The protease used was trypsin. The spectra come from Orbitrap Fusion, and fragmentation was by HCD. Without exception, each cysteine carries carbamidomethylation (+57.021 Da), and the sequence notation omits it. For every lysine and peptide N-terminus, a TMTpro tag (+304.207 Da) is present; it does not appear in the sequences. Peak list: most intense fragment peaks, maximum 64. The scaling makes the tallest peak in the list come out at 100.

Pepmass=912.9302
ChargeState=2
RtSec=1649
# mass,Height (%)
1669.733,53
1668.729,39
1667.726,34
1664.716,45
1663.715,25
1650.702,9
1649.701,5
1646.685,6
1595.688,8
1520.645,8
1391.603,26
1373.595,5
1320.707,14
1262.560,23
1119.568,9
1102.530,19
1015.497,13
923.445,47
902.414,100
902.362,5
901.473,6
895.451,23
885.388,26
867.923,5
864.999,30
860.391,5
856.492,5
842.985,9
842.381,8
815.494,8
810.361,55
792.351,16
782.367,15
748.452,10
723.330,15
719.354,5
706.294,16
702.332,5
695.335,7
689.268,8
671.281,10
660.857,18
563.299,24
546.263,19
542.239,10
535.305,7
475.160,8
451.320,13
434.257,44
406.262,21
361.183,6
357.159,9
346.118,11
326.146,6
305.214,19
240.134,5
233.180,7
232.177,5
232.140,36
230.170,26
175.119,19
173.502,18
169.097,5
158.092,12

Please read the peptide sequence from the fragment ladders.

Precursor m/z 912.9302, charge 2+, neutral mass 1823.846 Da.

y ladder, starting at 19.018 for water plus a proton, read from the C-terminus:
y1 175.119: +156.101 = R
y2 232.140: +57.021 = G
y3 361.183: +129.043 = E
y5 546.263: +185.080 = tentatively A + N, or G + Q, order unknown
y6 706.294: +160.031 = C(+57.02)
y8 902.414: +196.120 = tentatively P + V, order unknown
y9 1015.497: +113.083 = L/I
y10 1102.530: +87.033 = S
y11 1262.560: +160.030 = C(+57.02)
y12 1391.603: +129.043 = E
Delta (MH+ - last y): 433.25 = E with the terminal +304.21

b ions in order from the N-terminus, measured from a proton (1.007):
b1 434.257: +433.250 = E with the terminal +304.21
b2 563.299: +129.042 = E
b3 723.330: +160.031 = C(+57.02)
b4 810.361: +87.031 = S
b5 923.445: +113.084 = L/I
b7 1119.568: +196.123 = tentatively P + V, order unknown

Result: EECSL(196.123 Da)C(185.080 Da)EGR, incomplete where a mass is shown. Leu and Ile weigh the same, so both are written L.

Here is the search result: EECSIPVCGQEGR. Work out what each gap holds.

- PV: calculated 196.121, observed 196.123
- GQ: calculated 185.080, observed 185.080
The whole peptide comes to 1823.847 Da, against 1823.846 measured.

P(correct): 99%
What each peak is: y8 = 902.414, b4 = 810.361, b5 = 923.445, b1 = 434.257, y2 = 232.140, y8-NH3 = 885.388, y12 = 1391.603, b2 = 563.299, y11 = 1262.560, a5 = 895.451, a1 = 406.262, y5 = 546.263, tag ion = 305.214, y1 = 175.119, y10 = 1102.530, b4-H2O = 792.351, y6 = 706.294, a4 = 782.367, b3 = 723.330, y9 = 1015.497, y1-NH3 = 158.092, int. CGQ = 346.118, int. PVCGQE = 671.281, int. PVCGQ = 542.239, b7 = 1119.568, int. PVC = 357.159, int. CGQE = 475.160, y6-NH3 = 689.268, a3 = 695.335, a2 = 535.305, y3 = 361.183, y12-H2O = 1373.595